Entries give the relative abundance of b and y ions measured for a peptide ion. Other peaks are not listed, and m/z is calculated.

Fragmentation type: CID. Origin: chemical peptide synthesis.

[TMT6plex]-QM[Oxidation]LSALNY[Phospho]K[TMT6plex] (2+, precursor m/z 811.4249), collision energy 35
358.229 ... 500 b1 / 376.276 ... 340 y1 / 423.720 ... 10 y4(2+) / 459.238 ... 30 y5(2+) / 505.264 ... 280 b2 / 559.296 ... 30 y7(2+) / 618.348 ... 390 b3 / 619.305 ... 360 y2 / 632.814 ... 10 y8(2+) / 705.380 ... 380 b4
733.348 ... 999 y3 / 776.417 ... 410 b5 / 846.432 ... 629 y4 / 889.501 ... 340 b6 / 917.469 ... 619 y5 / 1003.544 ... 120 b7 / 1004.502 ... 919 y6 / 1117.586 ... 390 y7 / 1246.574 ... 250 b8 / 1264.621 ... 260 y8

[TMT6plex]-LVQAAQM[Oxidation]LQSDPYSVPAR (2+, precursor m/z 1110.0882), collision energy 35
343.209 ... 90 y3 / 442.323 ... 60 b2 / 529.309 ... 20 y5 / 570.381 ... 60 b3 / 641.418 ... 60 b4 / 712.456 ... 60 b5 / 789.425 ... 999 y7 / 840.514 ... 70 b6 / 904.452 ... 20 y8 / 987.549 ... 40 b7
991.484 ... 40 y9 / 1100.634 ... 20 b8 / 1119.543 ... 20 y10 / 1228.692 ... 40 b9 / 1232.627 ... 30 y11 / 1315.724 ... 40 b10 / 1379.662 ... 20 y12 / 1430.751 ... 440 b11 / 1507.721 ... 20 y13 / 1578.758 ... 30 y14
1649.795 ... 30 y15 / 1690.867 ... 10 b13 / 1777.854 ... 20 y16 / 1876.968 ... 50 b15

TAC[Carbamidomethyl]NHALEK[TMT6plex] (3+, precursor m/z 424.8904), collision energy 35
173.092 ... 80 b2 / 309.705 ... 20 y3(2+) / 328.134 ... 20 b6(2+) / 345.223 ... 10 y4(2+) / 376.276 ... 110 y1 / 384.677 ... 50 b7(2+) / 413.753 ... 110 y5(2+) / 449.198 ... 30 b8(2+) / 470.774 ... 90 y6(2+) / 505.318 ... 140 y2
550.790 ... 999 y7(2+) / 584.225 ... 10 b5 / 586.308 ... 120 y8(2+) / 618.402 ... 40 y3 / 655.262 ... 10 b6

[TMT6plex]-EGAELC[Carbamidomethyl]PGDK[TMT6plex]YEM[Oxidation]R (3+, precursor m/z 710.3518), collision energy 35
486.263 ... 375 y5(2+) / 616.314 ... 250 b4 / 757.371 ... 125 y10(2+) / 889.429 ... 125 b6 / 904.451 ... 999 b12(2+) / 986.481 ... 250 b7 / 1158.530 ... 375 b9

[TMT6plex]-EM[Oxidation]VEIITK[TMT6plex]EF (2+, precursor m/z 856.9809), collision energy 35
359.213 ... 180 b1 / 506.248 ... 80 b2 / 604.360 ... 10 y8(2+) / 605.317 ... 70 b3 / 652.387 ... 160 y3 / 677.878 ... 300 y9(2+) / 709.920 ... 380 b8(2+) / 734.359 ... 230 b4 / 753.434 ... 380 y4 / 774.441 ... 999 b9(2+)
847.443 ... 200 b5 / 866.518 ... 240 y5 / 960.527 ... 150 b6 / 979.603 ... 250 y6 / 1061.575 ... 50 b7 / 1108.645 ... 250 y7 / 1207.714 ... 100 y8 / 1354.749 ... 60 y9

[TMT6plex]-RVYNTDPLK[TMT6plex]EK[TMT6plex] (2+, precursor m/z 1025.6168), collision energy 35
376.276 ... 30 y1 / 648.403 ... 20 b3 / 762.446 ... 20 b4 / 783.451 ... 10 y9(2+) / 837.983 ... 60 b10(2+) / 862.576 ... 40 y3 / 863.494 ... 20 b5 / 975.660 ... 60 y4 / 978.521 ... 999 b6 / 1072.713 ... 949 y5
1187.740 ... 20 y6 / 1188.657 ... 10 b8 / 1674.958 ... 30 b10

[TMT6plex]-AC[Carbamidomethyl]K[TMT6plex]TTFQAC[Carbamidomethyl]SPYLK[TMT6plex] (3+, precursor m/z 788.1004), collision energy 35
301.207 ... 30 b1 / 375.242 ... 40 y4(2+) / 376.276 ... 220 y1 / 409.752 ... 30 b3(2+) / 418.758 ... 20 y5(2+) / 460.275 ... 40 b4(2+) / 461.238 ... 20 b2 / 489.360 ... 200 y2 / 498.773 ... 10 y6(2+) / 510.799 ... 110 b5(2+)
584.333 ... 130 b6(2+) / 598.321 ... 10 y8(2+) / 648.363 ... 789 b7(2+) / 652.423 ... 100 y3 / 671.855 ... 20 y9(2+) / 683.881 ... 579 b8(2+) / 722.379 ... 10 y10(2+) / 749.476 ... 999 y4 / 763.897 ... 629 b9(2+) / 772.903 ... 40 y11(2+)
807.413 ... 460 b10(2+) / 818.496 ... 30 b3 / 836.508 ... 300 y5 / 919.544 ... 20 b4 / 937.471 ... 160 b12(2+) / 951.532 ... 30 y12(2+) / 994.013 ... 140 b13(2+) / 996.539 ... 210 y6 / 1020.591 ... 30 b5 / 1031.547 ... 90 y13(2+)
1067.576 ... 320 y7 / 1167.660 ... 30 b6 / 1195.634 ... 50 y8 / 1295.718 ... 40 b7 / 1342.703 ... 30 y9 / 1366.755 ... 40 b8 / 1443.750 ... 20 y10 / 1526.786 ... 20 b9 / 1613.818 ... 20 b10